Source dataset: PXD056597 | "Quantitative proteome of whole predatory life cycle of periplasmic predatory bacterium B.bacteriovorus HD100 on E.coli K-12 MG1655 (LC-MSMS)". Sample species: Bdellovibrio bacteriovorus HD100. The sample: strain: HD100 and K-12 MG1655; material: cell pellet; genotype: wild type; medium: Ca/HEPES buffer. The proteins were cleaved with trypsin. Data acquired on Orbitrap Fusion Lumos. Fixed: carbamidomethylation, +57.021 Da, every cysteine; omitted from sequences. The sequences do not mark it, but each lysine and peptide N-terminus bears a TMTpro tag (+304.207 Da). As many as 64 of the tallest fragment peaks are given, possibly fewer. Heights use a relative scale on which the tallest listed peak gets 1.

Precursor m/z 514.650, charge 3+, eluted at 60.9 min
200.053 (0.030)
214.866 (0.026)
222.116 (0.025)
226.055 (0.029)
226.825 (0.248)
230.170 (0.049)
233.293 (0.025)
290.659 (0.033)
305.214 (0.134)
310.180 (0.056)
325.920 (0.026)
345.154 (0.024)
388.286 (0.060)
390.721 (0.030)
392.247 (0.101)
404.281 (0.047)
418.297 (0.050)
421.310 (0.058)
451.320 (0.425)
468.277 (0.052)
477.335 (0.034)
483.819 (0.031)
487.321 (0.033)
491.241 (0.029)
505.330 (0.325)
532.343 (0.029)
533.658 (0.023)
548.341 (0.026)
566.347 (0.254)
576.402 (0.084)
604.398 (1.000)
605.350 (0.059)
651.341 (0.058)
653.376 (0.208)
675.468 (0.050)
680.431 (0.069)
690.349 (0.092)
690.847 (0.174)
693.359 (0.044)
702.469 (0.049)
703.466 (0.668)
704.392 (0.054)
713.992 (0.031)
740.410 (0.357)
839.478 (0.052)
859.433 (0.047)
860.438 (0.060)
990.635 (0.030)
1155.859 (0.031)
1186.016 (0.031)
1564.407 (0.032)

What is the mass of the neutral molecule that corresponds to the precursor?
The calculation (m/z − 1.00728) × 3 returns 1540.928 Da.

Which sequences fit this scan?
SLVVVSSDK (99%)

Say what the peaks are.
mz,ion
451.320,y1
566.347,y2
653.376,y3
740.410,y4
839.478,y5
392.247,b1
505.330,b2
604.398,b3
703.466,b4
548.341,y2-H2O
487.321,b2-H2O
477.335,a2
576.402,a3
675.468,a4
305.214,intact tag

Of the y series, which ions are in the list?
y1, y2, y3, y4 and y5.

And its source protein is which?
CDP-D-glucose-4,6-dehydratase (rfbG, Q6MMG6), residues 124 to 132.

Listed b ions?
b1, b2, b3 and b4.

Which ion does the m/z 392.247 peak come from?
Peak at m/z 392.247, assigned b1: the first residue (S), charge 1+.